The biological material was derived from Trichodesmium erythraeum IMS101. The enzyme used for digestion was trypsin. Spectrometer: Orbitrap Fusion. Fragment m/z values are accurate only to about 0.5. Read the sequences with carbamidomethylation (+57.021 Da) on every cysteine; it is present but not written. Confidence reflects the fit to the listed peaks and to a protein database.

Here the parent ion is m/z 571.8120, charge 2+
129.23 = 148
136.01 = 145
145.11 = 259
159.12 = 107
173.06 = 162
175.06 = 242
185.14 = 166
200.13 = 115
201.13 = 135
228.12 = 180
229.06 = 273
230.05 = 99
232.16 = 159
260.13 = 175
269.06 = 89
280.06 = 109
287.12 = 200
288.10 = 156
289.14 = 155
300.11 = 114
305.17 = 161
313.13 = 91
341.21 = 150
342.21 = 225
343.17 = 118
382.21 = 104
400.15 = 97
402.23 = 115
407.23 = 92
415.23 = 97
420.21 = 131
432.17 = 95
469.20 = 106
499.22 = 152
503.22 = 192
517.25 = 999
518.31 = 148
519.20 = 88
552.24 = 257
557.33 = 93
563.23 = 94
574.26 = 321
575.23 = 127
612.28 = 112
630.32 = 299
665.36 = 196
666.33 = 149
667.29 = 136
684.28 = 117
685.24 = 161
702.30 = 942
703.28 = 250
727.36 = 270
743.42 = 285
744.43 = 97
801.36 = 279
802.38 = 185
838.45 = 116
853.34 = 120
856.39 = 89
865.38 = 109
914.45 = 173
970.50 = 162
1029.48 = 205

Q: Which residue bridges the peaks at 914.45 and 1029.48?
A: That is a gap of 115.03, so it matches aspartate (D) (residue mass 115.03).

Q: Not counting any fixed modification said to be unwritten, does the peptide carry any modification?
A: None to report.

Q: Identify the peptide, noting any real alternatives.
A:
  IDLVQAAQER - 99%

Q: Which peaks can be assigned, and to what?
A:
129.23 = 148 [?]
136.01 = 145 [?]
145.11 = 259 [?]
159.12 = 107 [?]
173.06 = 162 [?]
175.06 = 242 [y1]
185.14 = 166 [?]
200.13 = 115 [?]
201.13 = 135 [a2]
228.12 = 180 [?]
229.06 = 273 [b2]
230.05 = 99 [?]
232.16 = 159 [?]
260.13 = 175 [?]
269.06 = 89 [?]
280.06 = 109 [?]
287.12 = 200 [y2-NH3]
288.10 = 156 [?]
289.14 = 155 [?]
300.11 = 114 [?]
305.17 = 161 [?]
313.13 = 91 [?]
341.21 = 150 [?]
342.21 = 225 [b3]
343.17 = 118 [?]
382.21 = 104 [?]
400.15 = 97 [?]
402.23 = 115 [?]
407.23 = 92 [?]
415.23 = 97 [?]
420.21 = 131 [?]
432.17 = 95 [y3]
469.20 = 106 [?]
499.22 = 152 [?]
503.22 = 192 [y4]
517.25 = 999 [?]
518.31 = 148 [?]
519.20 = 88 [?]
552.24 = 257 [b5-NH3]
557.33 = 93 [?]
563.23 = 94 [?]
574.26 = 321 [y5]
575.23 = 127 [y5 isotope]
612.28 = 112 [?]
630.32 = 299 [?]
665.36 = 196 [?]
666.33 = 149 [?]
667.29 = 136 [?]
684.28 = 117 [y6-H2O]
685.24 = 161 [y6-NH3]
702.30 = 942 [y6]
703.28 = 250 [y6 isotope]
727.36 = 270 [?]
743.42 = 285 [?]
744.43 = 97 [?]
801.36 = 279 [y7]
802.38 = 185 [y7 isotope]
838.45 = 116 [?]
853.34 = 120 [?]
856.39 = 89 [?]
865.38 = 109 [?]
914.45 = 173 [y8]
970.50 = 162 [?]
1029.48 = 205 [y9]

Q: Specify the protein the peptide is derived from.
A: TIGR04376 family protein (Tery_4318, Q10WR1), residues 82 to 91.

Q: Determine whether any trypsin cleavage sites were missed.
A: No missed cleavages.